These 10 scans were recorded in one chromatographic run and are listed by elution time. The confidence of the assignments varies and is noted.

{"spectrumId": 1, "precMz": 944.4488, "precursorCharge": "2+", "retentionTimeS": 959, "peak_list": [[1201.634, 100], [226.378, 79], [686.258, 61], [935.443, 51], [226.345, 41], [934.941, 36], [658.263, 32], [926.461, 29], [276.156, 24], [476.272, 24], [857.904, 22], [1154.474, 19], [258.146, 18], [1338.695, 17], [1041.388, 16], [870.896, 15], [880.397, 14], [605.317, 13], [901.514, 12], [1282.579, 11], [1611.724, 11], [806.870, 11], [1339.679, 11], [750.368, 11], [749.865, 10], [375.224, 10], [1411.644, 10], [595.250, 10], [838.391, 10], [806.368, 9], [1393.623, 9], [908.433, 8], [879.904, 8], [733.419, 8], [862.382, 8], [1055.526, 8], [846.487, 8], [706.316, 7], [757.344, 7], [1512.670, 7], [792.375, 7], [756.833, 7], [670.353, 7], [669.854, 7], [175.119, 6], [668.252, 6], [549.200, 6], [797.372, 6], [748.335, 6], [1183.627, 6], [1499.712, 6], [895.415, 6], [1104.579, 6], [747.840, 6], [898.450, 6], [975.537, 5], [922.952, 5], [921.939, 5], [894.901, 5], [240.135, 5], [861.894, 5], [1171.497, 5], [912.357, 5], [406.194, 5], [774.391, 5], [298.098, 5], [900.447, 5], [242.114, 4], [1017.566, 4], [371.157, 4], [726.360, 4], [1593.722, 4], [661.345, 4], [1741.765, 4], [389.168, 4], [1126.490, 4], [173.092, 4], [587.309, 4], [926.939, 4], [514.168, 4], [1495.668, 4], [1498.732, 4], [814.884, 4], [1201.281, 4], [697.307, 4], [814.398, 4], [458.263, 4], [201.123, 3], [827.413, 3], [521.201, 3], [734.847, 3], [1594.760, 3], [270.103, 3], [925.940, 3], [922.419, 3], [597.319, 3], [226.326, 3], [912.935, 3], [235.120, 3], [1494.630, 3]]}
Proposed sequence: ATSEC(+57.02)HPEELKETVEK with an M+1 precursor
Match confidence: 99%
What each peak is: 1201.63 (y10) | 686.26 (b6) | 935.44 (precursor-17^2) | 934.94 (precursor-18^2) | 658.26 (a6) | 276.16 (y2) | 476.27 (y4) | 857.90 (y14^2) | 1154.47 (b10) | 258.15 (y2-18) | 1338.70 (y11) | 1041.39 (b9) | 870.90 (b15^2) | 605.32 (y5) | 1282.58 (b11) | 1611.72 (b14) | 806.87 (b14^2 isotope) | 750.37 (y12^2 isotope) | 749.87 (y12^2) | 375.22 (y3) | 806.37 (b14^2) | 1393.62 (b12-18) | 908.43 (y15^2) | 733.42 (y6) | 862.38 (b15-17^2) | 846.49 (y7) | 706.32 (b12^2) | 1512.67 (b13) | 756.83 (b13^2) | 670.35 (y11^2 isotope) | 669.85 (y11^2) | 668.25 (b6-18) | 549.20 (b5) | 797.37 (b14-18^2) | 748.34 (b13-17^2) | 1183.63 (y10-18) | 1104.58 (y9) | 747.84 (b13-18^2) | 975.54 (y8) | 861.89 (b15-18^2) | 912.36 (b8) | 298.10 (int(C(+57.02)H)) | 242.11 (b3-18) | 371.16 (b4-18) | 1593.72 (b14-18) | 661.35 (y11-17^2) | 389.17 (b4) | 1126.49 (a10) | 173.09 (b2) | 587.31 (y5-18) | 1498.73 (y12) | 697.31 (b12-18^2) | 814.40 (y13^2) | 458.26 (y4-18) | 201.12 (int(TV)) | 521.20 (b9^2) | 270.10 (int(C(+57.02)H-28)) | 235.12 (int(HP))

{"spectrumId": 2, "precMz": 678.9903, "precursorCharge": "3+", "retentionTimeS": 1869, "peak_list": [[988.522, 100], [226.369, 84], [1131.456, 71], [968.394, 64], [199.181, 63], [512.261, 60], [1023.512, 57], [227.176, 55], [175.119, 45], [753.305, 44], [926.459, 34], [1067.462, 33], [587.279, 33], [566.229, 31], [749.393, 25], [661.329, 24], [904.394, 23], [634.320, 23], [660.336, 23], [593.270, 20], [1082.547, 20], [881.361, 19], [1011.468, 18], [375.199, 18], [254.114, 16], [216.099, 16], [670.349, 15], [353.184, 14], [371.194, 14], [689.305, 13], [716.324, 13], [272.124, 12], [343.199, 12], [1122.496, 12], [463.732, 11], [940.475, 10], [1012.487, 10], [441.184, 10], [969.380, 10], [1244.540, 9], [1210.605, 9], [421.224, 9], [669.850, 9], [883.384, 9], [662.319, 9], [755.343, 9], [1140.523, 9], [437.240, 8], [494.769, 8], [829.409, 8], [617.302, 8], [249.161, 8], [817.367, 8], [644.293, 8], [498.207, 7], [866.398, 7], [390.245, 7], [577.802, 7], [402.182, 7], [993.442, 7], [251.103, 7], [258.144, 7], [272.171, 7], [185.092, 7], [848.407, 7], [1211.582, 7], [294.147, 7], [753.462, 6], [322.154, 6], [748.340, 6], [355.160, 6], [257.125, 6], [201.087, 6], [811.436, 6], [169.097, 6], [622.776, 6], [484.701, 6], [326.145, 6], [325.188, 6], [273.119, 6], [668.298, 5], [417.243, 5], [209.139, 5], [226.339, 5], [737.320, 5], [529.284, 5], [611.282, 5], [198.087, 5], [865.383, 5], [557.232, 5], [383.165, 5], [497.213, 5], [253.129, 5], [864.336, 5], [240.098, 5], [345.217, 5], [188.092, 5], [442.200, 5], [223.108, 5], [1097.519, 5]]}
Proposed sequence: GAGSAGPEQQQPPLEPDAER with an M+1 precursor
Match confidence: 99%
Organism: Homo sapiens
What each peak is: 512.26 (y9^2) | 1023.51 (y9) | 175.12 (y1) | 926.46 (y8) | 587.28 (y5) | 375.20 (y3) | 216.10 (int(AGS)) | 716.32 (y6) | 463.73 (y8^2) | 883.38 (b10) | 755.34 (b9) | 437.24 (int(PPLE)) | 829.41 (y7) | 993.44 (b11-18) | 294.15 (y5^2) | 355.16 (int(PEQ)) | 326.15 (b5-18) | 273.12 (b4) | 737.32 (b9-18) | 611.28 (int(PEQQQ)) | 198.09 (int(AGS-18)) | 865.38 (b10-18) | 383.17 (b6-18)

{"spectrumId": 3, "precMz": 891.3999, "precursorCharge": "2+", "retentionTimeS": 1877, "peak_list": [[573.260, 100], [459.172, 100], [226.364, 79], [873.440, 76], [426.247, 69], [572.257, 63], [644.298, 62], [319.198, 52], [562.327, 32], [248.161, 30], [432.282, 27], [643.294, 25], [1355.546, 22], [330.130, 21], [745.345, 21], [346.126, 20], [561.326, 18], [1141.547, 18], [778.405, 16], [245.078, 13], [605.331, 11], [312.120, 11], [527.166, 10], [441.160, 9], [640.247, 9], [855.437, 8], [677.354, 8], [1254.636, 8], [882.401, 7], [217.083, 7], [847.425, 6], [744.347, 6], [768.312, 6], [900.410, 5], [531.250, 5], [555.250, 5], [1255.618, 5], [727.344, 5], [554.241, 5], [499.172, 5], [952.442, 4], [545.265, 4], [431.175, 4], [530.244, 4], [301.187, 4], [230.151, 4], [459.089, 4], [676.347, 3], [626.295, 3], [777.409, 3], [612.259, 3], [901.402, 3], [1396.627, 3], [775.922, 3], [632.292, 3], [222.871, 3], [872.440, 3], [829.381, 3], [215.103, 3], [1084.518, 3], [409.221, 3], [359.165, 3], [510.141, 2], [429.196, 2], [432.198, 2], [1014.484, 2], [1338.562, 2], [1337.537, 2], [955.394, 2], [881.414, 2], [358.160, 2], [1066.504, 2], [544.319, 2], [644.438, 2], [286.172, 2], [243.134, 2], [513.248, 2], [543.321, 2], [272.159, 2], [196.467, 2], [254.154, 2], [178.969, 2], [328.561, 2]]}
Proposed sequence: DC(+57.02)NHLGALAC(+57.02)QDPPGR with an M+1 precursor
Match confidence: 80%
What each peak is: 426.25 (y4) | 1355.55 (b12) | 1141.55 (y11) | 527.17 (b4) | 640.25 (b5) | 1254.64 (y12) | 882.40 (y8-18) | 768.31 (b7) | 900.41 (y8) | 499.17 (a4) | 952.44 (b9) | 612.26 (b11-17^2) | 1084.52 (y10) | 409.22 (y4-17) | 510.14 (b4-17) | 432.20 (b8-18^2) | 1337.54 (b12-18) | 1066.50 (y10-18)

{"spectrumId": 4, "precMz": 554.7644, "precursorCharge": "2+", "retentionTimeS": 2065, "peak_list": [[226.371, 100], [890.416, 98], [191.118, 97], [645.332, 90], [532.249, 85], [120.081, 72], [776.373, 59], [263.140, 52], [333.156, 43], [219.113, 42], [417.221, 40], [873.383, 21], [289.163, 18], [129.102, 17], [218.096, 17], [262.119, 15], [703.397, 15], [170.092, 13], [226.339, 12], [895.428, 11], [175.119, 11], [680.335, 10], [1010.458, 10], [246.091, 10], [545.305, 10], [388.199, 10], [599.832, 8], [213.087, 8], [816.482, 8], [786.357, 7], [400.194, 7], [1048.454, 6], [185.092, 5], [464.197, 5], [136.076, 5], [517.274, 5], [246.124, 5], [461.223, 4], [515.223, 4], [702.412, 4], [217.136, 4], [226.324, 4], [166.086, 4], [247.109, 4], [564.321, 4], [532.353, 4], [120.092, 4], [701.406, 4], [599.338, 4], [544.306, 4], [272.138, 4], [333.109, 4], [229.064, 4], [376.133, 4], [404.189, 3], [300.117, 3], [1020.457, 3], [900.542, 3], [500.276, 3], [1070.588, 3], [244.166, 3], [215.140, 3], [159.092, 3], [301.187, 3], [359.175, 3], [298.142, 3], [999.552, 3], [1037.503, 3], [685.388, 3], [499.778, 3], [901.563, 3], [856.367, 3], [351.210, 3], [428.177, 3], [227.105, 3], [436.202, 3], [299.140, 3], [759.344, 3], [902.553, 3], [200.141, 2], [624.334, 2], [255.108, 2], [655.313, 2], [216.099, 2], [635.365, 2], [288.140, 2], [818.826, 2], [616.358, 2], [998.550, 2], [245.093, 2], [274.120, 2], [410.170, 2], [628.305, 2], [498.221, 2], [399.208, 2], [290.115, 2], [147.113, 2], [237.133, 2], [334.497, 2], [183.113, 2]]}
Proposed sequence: AFNMIDQNR
Match confidence: 99%
Precursor mass error: +1.0 ppm
What each peak is: 890.42 (y7) | 191.12 (a2) | 645.33 (y5) | 532.25 (y4) | 120.08 (Imm-F) | 776.37 (y6) | 333.16 (b3) | 219.11 (b2) | 417.22 (y3) | 873.38 (y7-17) | 289.16 (y2) | 218.10 (int(NM-28)) | 262.12 (int(FN)) | 175.12 (y1) | 246.09 (int(NM)) | 400.19 (y3-17) | 464.20 (b4) | 515.22 (y4-17) | 272.14 (y2-17) | 1020.46 (y8-17) | 359.18 (int(NMI)) | 436.20 (a4) | 759.34 (y6-17) | 628.31 (y5-17) | 399.21 (y3-18)

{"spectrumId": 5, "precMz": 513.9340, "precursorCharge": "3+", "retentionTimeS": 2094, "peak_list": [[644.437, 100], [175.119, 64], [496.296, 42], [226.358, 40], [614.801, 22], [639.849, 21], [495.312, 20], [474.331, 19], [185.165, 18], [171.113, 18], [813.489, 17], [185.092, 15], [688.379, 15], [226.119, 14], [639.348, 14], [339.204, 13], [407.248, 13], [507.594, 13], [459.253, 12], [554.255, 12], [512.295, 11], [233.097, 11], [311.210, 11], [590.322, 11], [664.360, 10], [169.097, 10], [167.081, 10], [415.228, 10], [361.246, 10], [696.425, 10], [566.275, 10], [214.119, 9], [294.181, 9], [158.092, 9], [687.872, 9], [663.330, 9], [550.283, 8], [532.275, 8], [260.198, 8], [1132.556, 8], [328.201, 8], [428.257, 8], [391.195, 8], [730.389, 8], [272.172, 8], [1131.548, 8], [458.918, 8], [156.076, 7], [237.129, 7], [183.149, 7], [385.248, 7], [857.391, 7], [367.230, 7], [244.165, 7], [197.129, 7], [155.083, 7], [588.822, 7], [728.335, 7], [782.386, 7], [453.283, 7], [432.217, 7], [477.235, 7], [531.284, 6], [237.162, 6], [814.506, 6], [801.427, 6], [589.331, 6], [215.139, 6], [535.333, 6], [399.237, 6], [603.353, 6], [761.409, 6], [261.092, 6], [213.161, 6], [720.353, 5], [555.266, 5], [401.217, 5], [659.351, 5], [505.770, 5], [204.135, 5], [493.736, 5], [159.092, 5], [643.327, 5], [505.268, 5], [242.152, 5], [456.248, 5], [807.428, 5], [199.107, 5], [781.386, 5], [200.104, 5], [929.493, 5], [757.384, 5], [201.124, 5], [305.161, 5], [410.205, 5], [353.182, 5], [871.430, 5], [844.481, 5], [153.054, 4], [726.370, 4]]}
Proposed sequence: EMVHLQHELQFK with an M+1 precursor
Match confidence: 70%
What each peak is: 614.80 (b10-17^2) | 639.85 (y10^2) | 507.59 (precursor-18^3) | 233.10 (a2) | 590.32 (y9^2) | 664.36 (y5) | 294.18 (y2) | 801.43 (y6) | 535.33 (y4) | 261.09 (b2) | 720.35 (b6-18) | 401.22 (y6^2) | 493.74 (b8-18^2) | 456.25 (y7-18^2) | 929.49 (y7)

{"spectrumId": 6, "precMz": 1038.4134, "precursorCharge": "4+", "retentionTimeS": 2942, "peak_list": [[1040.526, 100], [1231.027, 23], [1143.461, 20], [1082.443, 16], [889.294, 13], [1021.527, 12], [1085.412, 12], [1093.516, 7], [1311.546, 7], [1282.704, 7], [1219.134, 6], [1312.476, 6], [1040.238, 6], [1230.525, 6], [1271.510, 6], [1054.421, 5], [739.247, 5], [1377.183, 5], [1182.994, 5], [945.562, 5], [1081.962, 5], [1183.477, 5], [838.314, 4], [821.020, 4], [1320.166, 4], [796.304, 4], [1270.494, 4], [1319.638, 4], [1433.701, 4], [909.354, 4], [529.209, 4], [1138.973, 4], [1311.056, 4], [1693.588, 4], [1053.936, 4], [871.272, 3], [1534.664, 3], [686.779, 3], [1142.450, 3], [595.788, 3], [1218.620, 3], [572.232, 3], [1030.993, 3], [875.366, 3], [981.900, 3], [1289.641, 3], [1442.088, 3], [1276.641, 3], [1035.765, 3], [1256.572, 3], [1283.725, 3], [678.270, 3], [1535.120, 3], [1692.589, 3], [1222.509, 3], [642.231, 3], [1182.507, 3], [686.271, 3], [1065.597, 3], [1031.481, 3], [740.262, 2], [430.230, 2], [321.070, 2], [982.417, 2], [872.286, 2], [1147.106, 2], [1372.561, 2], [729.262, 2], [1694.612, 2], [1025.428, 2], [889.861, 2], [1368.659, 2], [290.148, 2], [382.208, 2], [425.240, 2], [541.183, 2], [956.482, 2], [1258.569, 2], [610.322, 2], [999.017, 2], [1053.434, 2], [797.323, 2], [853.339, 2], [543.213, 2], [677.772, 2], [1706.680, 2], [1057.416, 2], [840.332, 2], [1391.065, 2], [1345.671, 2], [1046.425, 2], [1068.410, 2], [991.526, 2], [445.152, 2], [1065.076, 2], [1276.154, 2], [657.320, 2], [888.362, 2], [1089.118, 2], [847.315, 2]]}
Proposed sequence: C(+57.02)DQHTSC(+57.02)PVGQTC(+57.02)C(+57.02)PSLGGSWAC(+57.02)C(+57.02)QLPHAVC(+57.02)C(+57.02)EDR
Match confidence: 99%
Precursor mass error: +1.2 ppm
Organism: Homo sapiens
What each peak is: 1143.46 (y9) | 889.29 (b7) | 1085.41 (b9) | 1230.53 (y21^2) | 739.25 (y5) | 838.31 (y6) | 1270.49 (b11) | 909.35 (y7) | 1053.94 (y17^2 isotope) | 871.27 (b7-18) | 686.78 (b12^2 isotope) | 1142.45 (b10) | 572.23 (y9^2) | 1256.57 (y10) | 678.27 (b12-17^2 isotope) | 642.23 (b5) | 686.27 (b12^2) | 729.26 (b6) | 290.15 (y2) | 382.21 (int(PVGQ)) | 541.18 (b4) | 1053.43 (y17^2) | 543.21 (b9^2) | 677.77 (b12-17^2) | 1706.68 (b30^2) | 1057.42 (a9) | 1046.43 (y8) | 445.15 (b7^2) | 888.36 (y14^2)

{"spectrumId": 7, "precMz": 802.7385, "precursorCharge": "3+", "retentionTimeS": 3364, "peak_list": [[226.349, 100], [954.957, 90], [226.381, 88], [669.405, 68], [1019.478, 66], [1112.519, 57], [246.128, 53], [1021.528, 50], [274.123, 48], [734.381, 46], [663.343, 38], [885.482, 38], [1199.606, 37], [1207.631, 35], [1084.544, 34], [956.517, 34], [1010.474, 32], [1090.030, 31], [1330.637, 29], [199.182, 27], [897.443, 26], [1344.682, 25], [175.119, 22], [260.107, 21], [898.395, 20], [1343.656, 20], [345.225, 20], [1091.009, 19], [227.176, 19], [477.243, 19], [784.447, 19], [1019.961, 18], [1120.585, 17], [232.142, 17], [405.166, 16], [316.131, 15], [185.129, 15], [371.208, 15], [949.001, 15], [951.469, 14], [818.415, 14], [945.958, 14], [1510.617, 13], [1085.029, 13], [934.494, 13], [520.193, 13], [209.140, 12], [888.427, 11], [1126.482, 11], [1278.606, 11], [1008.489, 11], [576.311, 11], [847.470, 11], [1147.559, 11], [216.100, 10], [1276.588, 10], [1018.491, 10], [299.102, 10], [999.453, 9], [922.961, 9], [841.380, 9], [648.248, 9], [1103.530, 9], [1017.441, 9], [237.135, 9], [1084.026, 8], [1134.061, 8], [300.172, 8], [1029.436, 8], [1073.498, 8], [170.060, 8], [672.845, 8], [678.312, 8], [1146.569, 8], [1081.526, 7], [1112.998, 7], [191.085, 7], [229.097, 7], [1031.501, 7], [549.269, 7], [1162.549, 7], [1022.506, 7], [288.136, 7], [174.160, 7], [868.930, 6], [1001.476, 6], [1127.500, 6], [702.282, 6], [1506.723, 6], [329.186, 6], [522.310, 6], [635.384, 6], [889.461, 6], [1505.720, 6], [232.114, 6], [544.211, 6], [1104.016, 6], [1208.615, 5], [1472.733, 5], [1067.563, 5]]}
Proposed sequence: ILYNGPEITKEEEAC(+57.02)QELLR with an M+1 precursor
Match confidence: 90%
Organism: Homo sapiens
What each peak is: 1090.03 (y18^2) | 199.18 (a2) | 175.12 (y1) | 227.18 (b2) | 951.47 (y16^2) | 818.42 (y6) | 1008.49 (y17^2) | 1147.56 (y9) | 1276.59 (y10) | 1018.49 (y8) | 922.96 (y15^2) | 1146.57 (y19^2) | 1081.53 (y18-17^2) | 1001.48 (y8-17) | 1506.72 (y12 isotope) | 889.46 (y7) | 1505.72 (y12)

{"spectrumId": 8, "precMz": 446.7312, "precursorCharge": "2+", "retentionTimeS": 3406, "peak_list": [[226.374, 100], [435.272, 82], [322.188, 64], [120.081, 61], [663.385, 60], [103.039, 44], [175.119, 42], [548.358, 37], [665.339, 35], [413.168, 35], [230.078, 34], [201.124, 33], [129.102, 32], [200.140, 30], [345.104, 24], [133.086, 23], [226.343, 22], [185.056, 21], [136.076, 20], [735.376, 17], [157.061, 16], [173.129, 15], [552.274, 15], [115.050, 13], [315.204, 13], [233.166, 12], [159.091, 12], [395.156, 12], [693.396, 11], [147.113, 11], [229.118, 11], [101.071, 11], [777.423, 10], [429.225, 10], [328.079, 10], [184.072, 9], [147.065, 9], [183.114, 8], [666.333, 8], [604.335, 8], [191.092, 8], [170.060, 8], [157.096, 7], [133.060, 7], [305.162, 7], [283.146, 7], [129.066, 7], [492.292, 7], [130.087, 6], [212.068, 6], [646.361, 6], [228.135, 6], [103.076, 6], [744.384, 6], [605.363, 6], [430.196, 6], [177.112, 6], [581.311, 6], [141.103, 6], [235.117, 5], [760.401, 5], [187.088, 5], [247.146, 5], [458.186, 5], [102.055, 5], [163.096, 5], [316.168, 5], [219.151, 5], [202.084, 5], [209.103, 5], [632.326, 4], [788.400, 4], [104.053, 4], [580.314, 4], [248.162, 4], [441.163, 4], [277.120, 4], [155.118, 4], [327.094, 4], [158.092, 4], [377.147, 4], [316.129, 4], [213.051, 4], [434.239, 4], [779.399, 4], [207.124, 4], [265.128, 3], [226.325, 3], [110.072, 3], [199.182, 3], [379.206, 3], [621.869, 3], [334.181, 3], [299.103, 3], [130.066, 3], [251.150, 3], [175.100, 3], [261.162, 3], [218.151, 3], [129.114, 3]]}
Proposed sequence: N(+0.98)NDLLFR
Match confidence: 75%
Other possibilities: NN(+0.98)DLLFR [20%]
The site of the modification is ambiguous.
What each peak is (best match): 435.27 (y3) | 322.19 (y2) | 120.08 (Imm-F) | 663.39 (y5) | 175.12 (y1) | 548.36 (y4) | 230.08 (b2) | 345.10 (b3) | 777.42 (y6) | 328.08 (b3-17) | 305.16 (y2-17) | 212.07 (b2-18) | 646.36 (y5-17) | 430.20 (a4) | 760.40 (y6-17) | 458.19 (b4) | 202.08 (a2) | 441.16 (b4-17) | 327.09 (b3-18) | 158.09 (y1-17) | 213.05 (b2-17) | 129.11 (Imm-R)

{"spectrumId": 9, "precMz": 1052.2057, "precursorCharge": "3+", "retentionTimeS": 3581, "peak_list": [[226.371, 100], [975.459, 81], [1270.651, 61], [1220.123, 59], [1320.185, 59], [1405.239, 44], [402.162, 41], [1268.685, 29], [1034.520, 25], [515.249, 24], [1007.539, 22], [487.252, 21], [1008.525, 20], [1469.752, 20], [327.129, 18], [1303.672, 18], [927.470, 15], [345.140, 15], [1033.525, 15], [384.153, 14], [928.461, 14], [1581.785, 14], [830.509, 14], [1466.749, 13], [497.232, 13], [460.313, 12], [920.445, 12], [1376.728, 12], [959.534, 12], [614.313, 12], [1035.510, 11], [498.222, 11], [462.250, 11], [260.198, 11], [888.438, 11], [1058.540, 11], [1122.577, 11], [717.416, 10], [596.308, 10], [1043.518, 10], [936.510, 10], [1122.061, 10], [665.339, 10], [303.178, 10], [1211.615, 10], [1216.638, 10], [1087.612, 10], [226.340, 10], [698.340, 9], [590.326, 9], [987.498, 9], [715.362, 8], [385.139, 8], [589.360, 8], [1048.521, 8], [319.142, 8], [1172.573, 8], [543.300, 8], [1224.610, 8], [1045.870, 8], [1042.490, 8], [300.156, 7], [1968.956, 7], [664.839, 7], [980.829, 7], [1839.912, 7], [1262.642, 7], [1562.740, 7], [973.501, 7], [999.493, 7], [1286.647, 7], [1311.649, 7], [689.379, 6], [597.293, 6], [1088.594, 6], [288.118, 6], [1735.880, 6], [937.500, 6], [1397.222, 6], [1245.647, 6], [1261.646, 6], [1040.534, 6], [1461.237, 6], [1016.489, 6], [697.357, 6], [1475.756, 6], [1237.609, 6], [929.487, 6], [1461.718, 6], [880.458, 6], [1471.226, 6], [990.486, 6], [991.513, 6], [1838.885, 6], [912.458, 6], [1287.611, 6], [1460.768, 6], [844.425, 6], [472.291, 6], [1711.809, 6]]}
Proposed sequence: NTEGIVTPVFKEEKDYSEQEIQESIIK with an M+1 precursor
Match confidence: 99%
Organism: Homo sapiens
What each peak is: 975.46 (y16-18^2) | 1270.65 (y21^2) | 1220.12 (y20^2) | 1320.19 (y22^2) | 1405.24 (y24^2) | 402.16 (b4) | 515.25 (b5) | 487.25 (a5) | 1469.75 (y25^2) | 327.13 (b3-18) | 1303.67 (y11) | 345.14 (b3) | 384.15 (b4-18) | 1581.79 (y13) | 830.51 (y7) | 1466.75 (y12) | 497.23 (b5-18) | 460.31 (y4) | 1376.73 (y23^2) | 959.53 (y8) | 614.31 (b6) | 498.22 (b5-17) | 260.20 (y2) | 1058.54 (b10) | 717.42 (y6) | 596.31 (b6-18) | 1122.06 (y18^2) | 1211.62 (y20-17^2) | 1216.64 (y10) | 1087.61 (y9) | 698.34 (b7-17) | 715.36 (b7) | 385.14 (b4-17) | 589.36 (y5) | 1048.52 (y17^2) | 1045.87 (precursor-18^3) | 300.16 (int(EGI)) | 1286.65 (y11-17) | 1311.65 (y22-17^2) | 597.29 (b6-17) | 288.12 (int(TEG)) | 1261.65 (y21-18^2) | 1040.53 (b10-18) | 1461.24 (y25-17^2) | 697.36 (b7-18) | 1838.89 (y15) | 1460.77 (y25-18^2) | 844.43 (b15^2) | 472.29 (int(PVFK))

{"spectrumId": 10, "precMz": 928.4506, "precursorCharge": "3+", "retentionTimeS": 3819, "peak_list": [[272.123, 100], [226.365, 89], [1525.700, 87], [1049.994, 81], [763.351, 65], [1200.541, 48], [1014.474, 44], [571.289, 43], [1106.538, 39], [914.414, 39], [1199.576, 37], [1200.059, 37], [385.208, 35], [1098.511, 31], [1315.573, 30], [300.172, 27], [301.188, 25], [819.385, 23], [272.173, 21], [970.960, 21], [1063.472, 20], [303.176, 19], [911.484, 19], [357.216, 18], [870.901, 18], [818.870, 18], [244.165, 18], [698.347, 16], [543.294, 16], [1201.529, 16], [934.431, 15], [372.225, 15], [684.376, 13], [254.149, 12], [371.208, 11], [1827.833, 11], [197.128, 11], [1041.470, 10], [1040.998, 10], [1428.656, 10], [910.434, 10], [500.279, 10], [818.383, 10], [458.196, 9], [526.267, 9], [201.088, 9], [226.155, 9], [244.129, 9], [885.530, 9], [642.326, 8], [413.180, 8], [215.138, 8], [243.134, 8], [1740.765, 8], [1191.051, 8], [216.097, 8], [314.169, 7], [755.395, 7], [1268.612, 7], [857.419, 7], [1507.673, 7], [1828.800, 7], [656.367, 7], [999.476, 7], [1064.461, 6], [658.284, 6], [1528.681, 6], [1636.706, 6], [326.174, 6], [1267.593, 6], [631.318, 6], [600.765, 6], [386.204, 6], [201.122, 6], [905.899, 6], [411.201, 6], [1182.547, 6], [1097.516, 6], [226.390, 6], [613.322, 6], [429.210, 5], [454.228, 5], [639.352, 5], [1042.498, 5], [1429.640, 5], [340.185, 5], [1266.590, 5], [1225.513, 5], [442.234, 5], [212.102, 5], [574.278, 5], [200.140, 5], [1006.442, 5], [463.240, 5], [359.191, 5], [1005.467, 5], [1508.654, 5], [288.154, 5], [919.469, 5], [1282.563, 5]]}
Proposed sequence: AAEIWIASLSSQPIDHEDSTMQAGPK with an M+1 precursor
Match confidence: 99%
Organism: Homo sapiens
What each peak is: 272.12 (b3) | 1525.70 (y14) | 1049.99 (y20^2) | 763.35 (y14^2) | 1200.54 (y11) | 1014.47 (y19^2) | 571.29 (b5) | 1106.54 (y21^2) | 914.41 (y17^2) | 1199.58 (y22^2) | 385.21 (b4) | 1315.57 (y12) | 300.17 (int(IW)) | 301.19 (y3) | 970.96 (y18^2) | 1063.47 (y10) | 357.22 (a4) | 870.90 (y16^2) | 818.87 (y15-17^2) | 244.17 (y2) | 543.29 (a5) | 934.43 (y9) | 372.23 (y4) | 684.38 (b6) | 371.21 (int(WIA)) | 1827.83 (y17) | 1041.47 (y20-17^2) | 1041.00 (y20-18^2) | 1428.66 (y13) | 500.28 (y5) | 818.38 (y15-18^2) | 201.09 (int(AE)) | 226.16 (y2-18) | 244.13 (a3) | 215.14 (int(EI-28)) | 243.13 (int(EI)) | 1740.77 (y16) | 1191.05 (y22-17^2) | 216.10 (int(SQ)) | 755.40 (b7) | 1507.67 (y14-18) | 658.28 (y12^2) | 1636.71 (y15-17) | 326.17 (int(PID)) | 631.32 (y6) | 600.77 (y11^2) | 201.12 (int(SL)) | 905.90 (y17-17^2) | 1097.52 (y21-18^2) | 454.23 (int(QPID)) | 359.19 (int(ASLS)) | 1005.47 (y19-18^2) | 1508.65 (y14-17) | 288.15 (int(SLS))

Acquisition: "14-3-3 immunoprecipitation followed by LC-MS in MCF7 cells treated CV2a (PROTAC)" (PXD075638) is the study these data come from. The sample comes from Homo sapiens. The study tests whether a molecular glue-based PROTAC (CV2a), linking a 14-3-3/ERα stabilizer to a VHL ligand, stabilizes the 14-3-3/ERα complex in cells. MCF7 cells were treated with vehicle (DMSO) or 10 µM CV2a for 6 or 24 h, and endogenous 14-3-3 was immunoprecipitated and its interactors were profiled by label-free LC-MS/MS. Sample details: strain: MCF7; material: cells; extract: pan-14-3-3 immunoprecipitation. The sample was digested using trypsin. How were the spectra acquired? On Orbitrap Exploris 480, using HCD.